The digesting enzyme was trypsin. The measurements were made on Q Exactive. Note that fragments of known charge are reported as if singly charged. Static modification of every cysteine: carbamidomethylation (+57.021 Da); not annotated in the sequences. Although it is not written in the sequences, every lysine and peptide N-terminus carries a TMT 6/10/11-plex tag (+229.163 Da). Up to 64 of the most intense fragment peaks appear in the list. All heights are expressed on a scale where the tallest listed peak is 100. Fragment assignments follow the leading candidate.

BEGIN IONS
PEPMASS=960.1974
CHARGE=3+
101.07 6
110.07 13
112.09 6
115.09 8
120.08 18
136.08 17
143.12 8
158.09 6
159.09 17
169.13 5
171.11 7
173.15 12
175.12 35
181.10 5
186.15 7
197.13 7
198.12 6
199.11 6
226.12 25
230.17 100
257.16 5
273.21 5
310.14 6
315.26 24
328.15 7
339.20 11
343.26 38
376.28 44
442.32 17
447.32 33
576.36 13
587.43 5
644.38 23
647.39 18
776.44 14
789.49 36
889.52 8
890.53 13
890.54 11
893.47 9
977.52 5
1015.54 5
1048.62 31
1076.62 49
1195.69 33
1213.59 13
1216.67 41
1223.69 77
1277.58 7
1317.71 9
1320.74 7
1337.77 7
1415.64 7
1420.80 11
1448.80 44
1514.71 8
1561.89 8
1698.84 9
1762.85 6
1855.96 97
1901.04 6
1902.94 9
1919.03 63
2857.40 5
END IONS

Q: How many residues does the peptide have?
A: A total of 19 residues.

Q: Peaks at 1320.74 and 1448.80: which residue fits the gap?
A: The gap is 128.06, which matches glutamine (Q), residue mass 128.06.

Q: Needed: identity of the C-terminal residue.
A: That is lysine (K).

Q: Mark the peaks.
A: 376.28 (y1) | 447.32 (y2) | 576.36 (y3) | 647.39 (y4) | 776.44 (y5) | 889.52 (y6) | 1216.67 (y9) | 1317.71 (y10) | 587.43 (b1) | 789.49 (b3) | 890.53 (b4) | 1076.62 (b5) | 1223.69 (b6) | 1320.74 (b7) | 1448.80 (b8) | 1561.89 (b9) | 1048.62 (a5) | 1195.69 (a6) | 1420.80 (a8) | 310.14 (internal-PTE-H2O) | 328.15 (internal-PTE) | 339.20 (internal-PQL) | 101.07 (immonium Q) | 120.08 (immonium F) | 159.09 (immonium W) | 230.17 (whole tag)

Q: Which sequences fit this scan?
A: KSDTWFPQLTPTELEAEAK (high)